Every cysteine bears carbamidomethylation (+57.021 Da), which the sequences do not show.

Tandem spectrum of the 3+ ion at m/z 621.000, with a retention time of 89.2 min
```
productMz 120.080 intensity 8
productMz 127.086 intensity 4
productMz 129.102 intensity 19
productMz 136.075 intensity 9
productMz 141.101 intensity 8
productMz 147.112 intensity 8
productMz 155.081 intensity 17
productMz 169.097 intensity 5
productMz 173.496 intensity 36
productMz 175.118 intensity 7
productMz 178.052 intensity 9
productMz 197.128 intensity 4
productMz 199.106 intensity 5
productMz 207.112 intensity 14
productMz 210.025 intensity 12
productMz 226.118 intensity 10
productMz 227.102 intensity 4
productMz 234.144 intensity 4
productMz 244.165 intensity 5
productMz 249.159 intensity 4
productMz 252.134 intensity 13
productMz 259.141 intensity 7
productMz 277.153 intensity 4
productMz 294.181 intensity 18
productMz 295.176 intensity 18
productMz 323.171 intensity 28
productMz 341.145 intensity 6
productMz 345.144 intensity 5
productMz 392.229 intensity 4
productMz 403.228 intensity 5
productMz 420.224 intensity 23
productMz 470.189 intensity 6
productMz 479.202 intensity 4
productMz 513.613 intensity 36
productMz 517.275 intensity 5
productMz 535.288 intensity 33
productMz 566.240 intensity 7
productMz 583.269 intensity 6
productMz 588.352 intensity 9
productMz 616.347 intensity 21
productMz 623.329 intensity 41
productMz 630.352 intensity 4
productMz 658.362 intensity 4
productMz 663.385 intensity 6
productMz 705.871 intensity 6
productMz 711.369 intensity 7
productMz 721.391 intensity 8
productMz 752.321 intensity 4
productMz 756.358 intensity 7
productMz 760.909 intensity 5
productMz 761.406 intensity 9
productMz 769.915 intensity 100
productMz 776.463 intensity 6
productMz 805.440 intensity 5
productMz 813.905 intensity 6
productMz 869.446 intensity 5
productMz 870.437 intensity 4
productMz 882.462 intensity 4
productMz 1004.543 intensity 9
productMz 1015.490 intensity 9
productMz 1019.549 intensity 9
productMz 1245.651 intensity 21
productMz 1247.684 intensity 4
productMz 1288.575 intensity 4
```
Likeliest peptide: PGPAPPVPENELKPGFSK
Match confidence: firm
Molecular formula: C86H133N21O25
Calculated mass: 1859.9781 Da
Matched intensity: 70%
Bonds covered: 13 of 17
Species: Mus musculus
Observed mass: 1859.978 Da
Order not fixed by the main ion series: P8-E9, N10-E11, P14-F16
Peak labels: imm(F) at 120.080, a2 at 127.086, y1-H2O at 129.102, int(PA-CO) at 141.101, y1 at 147.112, b2 at 155.081, int(PA) at 169.097, int(PV) at 197.128, int(PE-CO) at 199.106, int(GPA) at 226.118, int(PE) at 227.102, y2 at 234.144, b3 at 252.134, y5-H2O++ at 259.141, int(PPV) at 294.181, a4 at 295.176, b4 at 323.171, int(PEN) at 341.145, a5 at 392.229, b5 at 420.224, int(PENE) at 470.189, b6 at 517.275, y5 at 535.288, int(PENEL) at 583.269, a7 at 588.352, b7 at 616.347, y11++ at 623.329, y6 at 663.385, int(PENELK) at 711.369, y13++ at 721.391, y14-H2O++ at 760.909, y14-NH3++ at 761.406, y14++ at 769.915, y7 at 776.463, y15++ at 805.440, y17++ at 882.462, y9 at 1019.549, y11 at 1245.651

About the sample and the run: Derived from Mus musculus. Enzymatic digestion was performed using trypsin. The instrument was Orbitrap Fusion Lumos, and the fragmentation method was HCD.